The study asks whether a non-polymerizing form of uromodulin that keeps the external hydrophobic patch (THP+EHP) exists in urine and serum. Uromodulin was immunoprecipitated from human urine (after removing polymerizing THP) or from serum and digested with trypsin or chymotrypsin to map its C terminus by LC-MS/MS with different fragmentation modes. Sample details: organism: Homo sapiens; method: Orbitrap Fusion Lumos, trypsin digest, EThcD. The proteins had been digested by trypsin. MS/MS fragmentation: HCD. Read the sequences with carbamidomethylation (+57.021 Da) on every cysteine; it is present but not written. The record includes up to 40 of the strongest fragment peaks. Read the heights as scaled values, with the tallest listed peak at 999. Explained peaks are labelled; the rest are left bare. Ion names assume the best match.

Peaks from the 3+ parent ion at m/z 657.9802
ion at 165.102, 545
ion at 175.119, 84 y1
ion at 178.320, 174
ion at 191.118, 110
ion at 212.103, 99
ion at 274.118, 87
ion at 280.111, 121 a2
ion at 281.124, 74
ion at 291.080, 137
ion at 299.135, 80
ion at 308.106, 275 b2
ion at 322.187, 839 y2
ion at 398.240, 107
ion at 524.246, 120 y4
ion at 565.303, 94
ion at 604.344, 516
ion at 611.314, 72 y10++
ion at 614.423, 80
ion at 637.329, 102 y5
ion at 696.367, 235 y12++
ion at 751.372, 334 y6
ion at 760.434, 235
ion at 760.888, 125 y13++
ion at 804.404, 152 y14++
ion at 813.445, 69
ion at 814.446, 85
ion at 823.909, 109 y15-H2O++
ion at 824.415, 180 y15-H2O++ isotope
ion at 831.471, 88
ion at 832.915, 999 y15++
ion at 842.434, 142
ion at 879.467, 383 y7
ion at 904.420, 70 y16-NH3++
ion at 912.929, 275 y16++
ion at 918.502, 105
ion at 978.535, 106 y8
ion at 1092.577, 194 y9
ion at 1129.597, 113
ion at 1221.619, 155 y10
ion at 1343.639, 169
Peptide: FCGSEGLENVKNLSDFR [99%]
PTMs: only the fixed ones
Monoisotopic mass: 1970.9156 Da
Intensity explained: 61%
Backbone bonds with an ion: 14 of 16
Measured neutral mass: 1970.919 Da
Residues the ladder does not order: G6-L7, S14-D15
Probably co-isolated: AGSGALTQGVPNSAGVPAAFAK, 3+, precursor 657.68. Ions: 604.344 y6; 760.434 y8; 831.471 y9; 842.434 b10; 918.502 y10; 1129.597 y12